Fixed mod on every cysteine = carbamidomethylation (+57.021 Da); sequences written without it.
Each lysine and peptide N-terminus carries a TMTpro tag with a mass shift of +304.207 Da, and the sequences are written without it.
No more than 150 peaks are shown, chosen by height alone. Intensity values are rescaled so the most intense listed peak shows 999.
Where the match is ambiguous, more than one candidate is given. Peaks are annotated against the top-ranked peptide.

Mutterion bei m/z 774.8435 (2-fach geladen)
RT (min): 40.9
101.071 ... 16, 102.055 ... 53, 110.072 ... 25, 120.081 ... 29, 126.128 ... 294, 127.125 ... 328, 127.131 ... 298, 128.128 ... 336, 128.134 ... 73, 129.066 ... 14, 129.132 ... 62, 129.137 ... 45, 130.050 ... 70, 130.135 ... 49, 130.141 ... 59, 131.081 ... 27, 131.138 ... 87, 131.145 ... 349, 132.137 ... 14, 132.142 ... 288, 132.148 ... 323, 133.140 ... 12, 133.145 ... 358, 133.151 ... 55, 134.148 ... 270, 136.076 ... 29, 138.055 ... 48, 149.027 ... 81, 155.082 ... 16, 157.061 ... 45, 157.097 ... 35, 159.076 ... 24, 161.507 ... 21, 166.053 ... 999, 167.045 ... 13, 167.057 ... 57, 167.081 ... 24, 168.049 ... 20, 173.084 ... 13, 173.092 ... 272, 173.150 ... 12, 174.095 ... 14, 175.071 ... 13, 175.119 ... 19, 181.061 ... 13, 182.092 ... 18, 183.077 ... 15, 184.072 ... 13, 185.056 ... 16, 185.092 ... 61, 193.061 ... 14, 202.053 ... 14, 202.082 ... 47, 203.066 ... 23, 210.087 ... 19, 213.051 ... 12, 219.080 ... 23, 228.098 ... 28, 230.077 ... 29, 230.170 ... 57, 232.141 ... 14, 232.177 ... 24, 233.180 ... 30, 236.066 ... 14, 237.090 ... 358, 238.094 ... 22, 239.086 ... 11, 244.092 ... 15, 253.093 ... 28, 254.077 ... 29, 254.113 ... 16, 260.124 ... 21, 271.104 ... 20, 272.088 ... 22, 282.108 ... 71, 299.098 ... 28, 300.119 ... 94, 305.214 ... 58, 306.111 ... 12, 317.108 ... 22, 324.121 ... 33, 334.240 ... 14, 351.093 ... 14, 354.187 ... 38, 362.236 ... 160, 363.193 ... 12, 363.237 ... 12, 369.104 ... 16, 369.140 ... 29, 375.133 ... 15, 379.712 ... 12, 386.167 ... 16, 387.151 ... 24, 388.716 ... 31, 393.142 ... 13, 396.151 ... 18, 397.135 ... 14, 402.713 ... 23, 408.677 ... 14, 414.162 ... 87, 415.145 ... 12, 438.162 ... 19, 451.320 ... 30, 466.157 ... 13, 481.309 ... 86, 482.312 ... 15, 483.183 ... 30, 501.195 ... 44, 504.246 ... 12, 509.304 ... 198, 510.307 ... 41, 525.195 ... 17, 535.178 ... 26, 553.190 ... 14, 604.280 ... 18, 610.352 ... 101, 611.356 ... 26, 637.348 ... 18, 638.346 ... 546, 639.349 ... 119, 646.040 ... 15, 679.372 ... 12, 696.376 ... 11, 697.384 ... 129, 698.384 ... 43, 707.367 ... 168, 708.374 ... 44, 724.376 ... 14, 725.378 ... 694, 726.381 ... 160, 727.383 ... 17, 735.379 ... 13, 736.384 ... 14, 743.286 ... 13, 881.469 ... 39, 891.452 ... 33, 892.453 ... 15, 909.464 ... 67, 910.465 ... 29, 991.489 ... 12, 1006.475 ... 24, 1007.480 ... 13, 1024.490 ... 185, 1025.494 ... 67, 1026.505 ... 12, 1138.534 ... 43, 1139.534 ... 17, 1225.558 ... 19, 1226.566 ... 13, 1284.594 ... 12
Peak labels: 102.06 -> imm. E, 120.08 -> imm. F, 126.13 -> reporter ion, 127.13 -> reporter ion, 127.13 -> reporter ion, 128.13 -> reporter ion, 128.13 -> reporter ion, 129.13 -> reporter ion, 129.14 -> reporter ion, 130.14 -> reporter ion, 130.14 -> reporter ion, 131.08 -> int SA-CO, 131.14 -> reporter ion, 131.15 -> reporter ion, 132.14 -> reporter ion, 132.14 -> reporter ion, 132.15 -> reporter ion, 133.14 -> reporter ion, 133.15 -> reporter ion, 133.15 -> reporter ion, 134.15 -> reporter ion, 157.06 -> int SS-H2O, 157.10 -> int SP-CO, 159.08 -> int SA, 166.05 -> y1, 167.06 -> y1 iso1, 167.08 -> int SP-H2O, 173.09 -> y2-CH4SO, 174.10 -> y2-CH4SO iso1, 175.07 -> int SS, 184.07 -> int NS-H2O, 185.06 -> int SD-H2O, 185.09 -> int SP, 202.08 -> int NS, 203.07 -> int SD, 219.08 -> y2-H2O, 230.08 -> int DN, 237.09 -> y2, 238.09 -> y2 iso1, 260.12 -> y3-CH4SO, 282.11 -> int PSD-H2O, 299.10 -> int SDN-H2O, 300.12 -> int PSD, 305.21 -> tag ion, 306.11 -> y3-H2O, 317.11 -> int SDN, 324.12 -> y3, 334.24 -> a1, 362.24 -> b1, 363.24 -> b1 iso1, 387.15 -> int SPSD, 393.14 -> y4-H2O, 414.16 -> int PSDN, 481.31 -> a2, 482.31 -> a2 iso1, 501.20 -> int PSDNS, 509.30 -> b2, 510.31 -> b2 iso1, 525.20 -> y5, 610.35 -> a3, 611.36 -> a3 iso1, 638.35 -> b3, 639.35 -> b3 iso1, 697.38 -> a4, 698.38 -> a4 iso1, 707.37 -> b4-H2O, 708.37 -> b4-H2O iso1, 725.38 -> b4, 726.38 -> b4 iso1, 727.38 -> b4 iso2, 881.47 -> a6, 891.45 -> b6-H2O, 892.45 -> b6-H2O iso1, 909.46 -> b6, 910.47 -> b6 iso1, 1006.48 -> b7-H2O, 1007.48 -> b7-H2O iso1, 1024.49 -> b7, 1025.49 -> b7 iso1, 1026.51 -> b7 iso2, 1138.53 -> b8, 1139.53 -> b8 iso1, 1225.56 -> b9, 1226.57 -> b9 iso1
Best match: GFESPSDNSSAM(ox), probability 0.99
Molecular formula: C57[13C]7H98N14[15N]2O26S | Precursor error: -0.6 ppm | Explained intensity: 87% | Bond coverage: 10 of 11 | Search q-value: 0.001

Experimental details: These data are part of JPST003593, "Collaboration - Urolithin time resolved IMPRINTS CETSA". The sample originates from Homo sapiens. Protease: trypsin. MS2 spectra: HCD, acquired on Q Exactive.